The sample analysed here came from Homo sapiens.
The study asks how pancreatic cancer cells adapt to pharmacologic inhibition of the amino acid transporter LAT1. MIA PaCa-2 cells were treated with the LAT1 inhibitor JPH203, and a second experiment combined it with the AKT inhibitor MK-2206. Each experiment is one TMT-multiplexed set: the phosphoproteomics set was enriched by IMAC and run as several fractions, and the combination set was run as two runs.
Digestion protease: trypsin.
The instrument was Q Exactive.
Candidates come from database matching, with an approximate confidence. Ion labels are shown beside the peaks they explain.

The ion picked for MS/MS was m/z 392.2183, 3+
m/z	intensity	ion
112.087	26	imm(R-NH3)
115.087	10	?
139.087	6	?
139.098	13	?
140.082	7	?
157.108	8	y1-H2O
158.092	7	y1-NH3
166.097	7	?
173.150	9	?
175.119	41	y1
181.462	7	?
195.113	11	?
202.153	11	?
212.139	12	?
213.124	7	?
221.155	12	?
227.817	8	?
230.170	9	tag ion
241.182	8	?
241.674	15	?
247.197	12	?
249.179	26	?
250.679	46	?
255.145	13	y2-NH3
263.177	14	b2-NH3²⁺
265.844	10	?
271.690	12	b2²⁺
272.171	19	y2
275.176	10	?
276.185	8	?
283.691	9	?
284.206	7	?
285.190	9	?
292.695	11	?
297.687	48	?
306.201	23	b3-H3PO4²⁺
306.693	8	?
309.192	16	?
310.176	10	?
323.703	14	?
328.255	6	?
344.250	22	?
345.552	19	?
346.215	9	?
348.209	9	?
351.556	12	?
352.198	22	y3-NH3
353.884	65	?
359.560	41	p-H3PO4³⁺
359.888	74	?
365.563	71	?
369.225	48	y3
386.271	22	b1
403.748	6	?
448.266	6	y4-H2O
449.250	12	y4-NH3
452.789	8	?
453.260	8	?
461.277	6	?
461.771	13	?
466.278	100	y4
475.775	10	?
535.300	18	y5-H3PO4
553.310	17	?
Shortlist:
1. (tmt)-RRS(ph)PPPR (confident, 99%)
Molecular formula: C44[13C]4H85N17[15N]O14P; Matched intensity: 37%; Cleavages seen: 6 of 6; Measured neutral mass: 1173.633 Da; Residues whose order the peaks leave open: none